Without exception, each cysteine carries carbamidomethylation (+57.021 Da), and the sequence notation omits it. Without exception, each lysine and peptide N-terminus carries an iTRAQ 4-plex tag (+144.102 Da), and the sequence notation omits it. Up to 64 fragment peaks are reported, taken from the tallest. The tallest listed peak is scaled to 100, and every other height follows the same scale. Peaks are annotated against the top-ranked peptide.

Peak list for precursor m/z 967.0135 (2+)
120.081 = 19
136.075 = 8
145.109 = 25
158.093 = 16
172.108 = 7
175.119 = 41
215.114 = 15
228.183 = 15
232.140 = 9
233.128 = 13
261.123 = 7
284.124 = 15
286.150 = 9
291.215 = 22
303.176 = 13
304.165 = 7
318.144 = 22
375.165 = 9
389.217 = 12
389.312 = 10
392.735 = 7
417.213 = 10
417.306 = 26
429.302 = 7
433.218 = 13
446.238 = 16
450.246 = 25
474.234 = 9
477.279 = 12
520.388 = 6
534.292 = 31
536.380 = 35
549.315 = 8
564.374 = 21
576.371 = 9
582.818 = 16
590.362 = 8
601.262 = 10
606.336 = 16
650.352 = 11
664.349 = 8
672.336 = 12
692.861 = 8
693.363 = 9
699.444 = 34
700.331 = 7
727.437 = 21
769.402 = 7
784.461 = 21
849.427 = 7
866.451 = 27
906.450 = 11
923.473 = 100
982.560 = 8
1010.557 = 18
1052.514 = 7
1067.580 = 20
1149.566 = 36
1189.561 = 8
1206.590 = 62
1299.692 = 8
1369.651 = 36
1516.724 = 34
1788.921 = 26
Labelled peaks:
  120.081 immonium F
  136.075 immonium Y
  145.109 cleaved tag
  158.093 y1-NH3
  175.119 y1
  215.114 y2-NH3
  232.140 y2
  233.128 internal PY-CO
  261.123 internal PY
  284.124 internal GPE
  286.150 y3-NH3
  303.176 y3
  304.165 internal GVF
  318.144 internal YGP
  375.165 internal GPYG
  389.312 a1
  417.213 internal PYGV
  417.306 b1
  433.218 y4-NH3
  450.246 y4
  534.292 b7^2
  536.380 a2
  549.315 y5
  564.374 b2
  582.818 b8^2
  601.262 internal PEGPYG
  606.336 y6
  664.349 b9^2
  692.861 b10^2
  693.363 b10^2+i
  699.444 a3
  727.437 b3
  769.402 y7
  784.461 b4
  849.427 y8-NH3
  866.451 y8
  906.450 y9-NH3
  923.473 y9
  982.560 a6
  1010.557 b6
  1052.514 y10
  1067.580 b7
  1149.566 y11
  1189.561 y12-NH3
  1206.590 y12
  1369.651 y13
  1516.724 y14
Interpretation: KFYGPEGPYGVFAGR (confidence 99%)
Formula: C87[13C]6H133N21[15N]2O22
Monoisotopic mass: 1932.0138 Da
Precursor error: -0.7 ppm
Explained intensity: 83%
Cleavages seen: 14 of 14
Observed mass: 1932.012 Da

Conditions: Organism(s): Mus musculus. The sample: material: sperm; itraq mix: Cmtm4 knockout and wild type. Digestion: trypsin. MS used: Q Exactive.